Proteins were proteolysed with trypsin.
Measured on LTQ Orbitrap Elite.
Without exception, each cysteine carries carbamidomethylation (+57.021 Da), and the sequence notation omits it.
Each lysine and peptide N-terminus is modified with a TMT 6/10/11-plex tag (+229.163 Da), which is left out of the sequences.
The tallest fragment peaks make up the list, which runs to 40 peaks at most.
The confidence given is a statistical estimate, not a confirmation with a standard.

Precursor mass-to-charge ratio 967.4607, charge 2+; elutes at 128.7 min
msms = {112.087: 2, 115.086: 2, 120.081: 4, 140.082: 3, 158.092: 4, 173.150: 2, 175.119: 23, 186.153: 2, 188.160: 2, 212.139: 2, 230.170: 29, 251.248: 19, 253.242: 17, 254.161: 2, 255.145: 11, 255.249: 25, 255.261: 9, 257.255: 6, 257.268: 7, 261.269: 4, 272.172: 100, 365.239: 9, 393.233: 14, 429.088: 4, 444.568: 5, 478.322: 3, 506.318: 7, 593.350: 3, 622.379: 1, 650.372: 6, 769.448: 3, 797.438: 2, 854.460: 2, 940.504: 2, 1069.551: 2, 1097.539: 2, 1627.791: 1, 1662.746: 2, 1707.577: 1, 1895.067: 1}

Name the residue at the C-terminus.
R, arginine.

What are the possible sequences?
YLSGFGNEFSSEDPR, probability 0.99

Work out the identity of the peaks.
272.17 = y2, 230.17 = cleaved tag, 175.12 = y1, 393.23 = b1, 255.15 = y2-NH3, 365.24 = a1, 506.32 = b2, 650.37 = b4, 120.08 = imm. F, 158.09 = y1-NH3, 593.35 = b3, 769.45 = a5, 478.32 = a2, 1662.75 = b13, 854.46 = b6, 254.16 = y2-H2O, 797.44 = b5, 1097.54 = b8, 112.09 = imm. R-NH3, 1069.55 = a8, 622.38 = a4

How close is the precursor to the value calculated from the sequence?
The theoretical m/z is 967.4601, which gives an error of +0.6 ppm.